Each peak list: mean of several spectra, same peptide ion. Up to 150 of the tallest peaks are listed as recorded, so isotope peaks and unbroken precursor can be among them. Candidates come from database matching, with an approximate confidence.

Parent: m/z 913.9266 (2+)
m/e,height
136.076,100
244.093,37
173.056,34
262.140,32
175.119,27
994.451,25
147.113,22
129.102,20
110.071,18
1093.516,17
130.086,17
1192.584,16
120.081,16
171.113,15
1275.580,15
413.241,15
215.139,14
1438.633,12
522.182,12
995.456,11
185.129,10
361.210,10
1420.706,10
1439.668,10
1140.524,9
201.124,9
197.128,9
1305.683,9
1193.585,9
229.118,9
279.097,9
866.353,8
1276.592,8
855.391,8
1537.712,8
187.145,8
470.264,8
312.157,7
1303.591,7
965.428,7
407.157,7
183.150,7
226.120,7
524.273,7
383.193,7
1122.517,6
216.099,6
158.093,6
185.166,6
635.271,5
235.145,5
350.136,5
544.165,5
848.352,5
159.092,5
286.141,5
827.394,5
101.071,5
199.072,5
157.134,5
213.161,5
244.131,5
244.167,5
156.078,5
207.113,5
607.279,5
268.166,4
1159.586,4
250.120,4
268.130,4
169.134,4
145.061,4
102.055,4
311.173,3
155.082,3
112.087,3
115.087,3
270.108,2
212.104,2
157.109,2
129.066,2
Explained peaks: y1 +K 147.113; y3 +VD[+21.9819] 383.193; y8 994.451; y9 +V 1093.516; y10 +V 1192.584; y11 +L 1305.683; y12 +D 1420.706; b2 +DG 173.056; b3 +A 244.093; b4 +Y 407.157; b5 +D 522.182; b6 +L 635.271; y1-H2O 129.102; y1-NH3 130.086; a2 145.061; a3 216.099; a6 607.279; GA-CO internal 101.071; GA internal 129.066; VP-CO internal 169.134; LV-CO internal 185.166; VP internal 197.128; DL-CO internal 201.124; LV internal 213.161; DL internal 229.118; PST-H2O internal 268.130; YD internal 279.097; PST internal 286.141; AYD internal 350.136; Y immonium 136.076; y8 M+1 995.456; y10 M+1 1193.585
Peptide candidates: {"DGAYDLVVPSTYYVDK and a sodium ion in place of a proton (+21.982 Da), position not fixed by the fragments": "secure, 99%"}
Protein: Spermidine/putrescine-binding periplasmic protein (potD, P0AFK9)
Protein positions: 74-89
Species: Escherichia coli

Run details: Sample organism: Escherichia coli. Ions fragmented via HCD.